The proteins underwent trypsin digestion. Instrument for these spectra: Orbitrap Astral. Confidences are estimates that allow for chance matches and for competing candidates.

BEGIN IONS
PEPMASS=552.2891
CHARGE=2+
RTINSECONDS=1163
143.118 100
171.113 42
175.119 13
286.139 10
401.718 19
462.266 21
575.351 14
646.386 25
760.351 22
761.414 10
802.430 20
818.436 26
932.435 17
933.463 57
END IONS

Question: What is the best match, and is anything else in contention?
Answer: GLDGDALTVSR
Estimated confidence: 99%

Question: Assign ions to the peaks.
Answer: a(2) 143.118, y(9) 933.463, b(2) 171.113, y(8) 818.436, y(6) 646.386, y(4) 462.266, y(5) 575.351, y(1) 175.119, b(3) 286.139, y(7) 761.414

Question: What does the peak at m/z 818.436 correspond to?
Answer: The peak at m/z 818.436 comes from y(8), that is, the last 8 residues (GDALTVSR), charge 1+.

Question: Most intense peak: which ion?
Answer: Ion: a(2). m/z: 143.118. Corresponds to the first 2 residues (GL), charge 1+, minus CO.

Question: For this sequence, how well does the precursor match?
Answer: theoretical_mz=552.2882; error=+1.6 ppm.

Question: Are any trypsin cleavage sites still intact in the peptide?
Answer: There are none.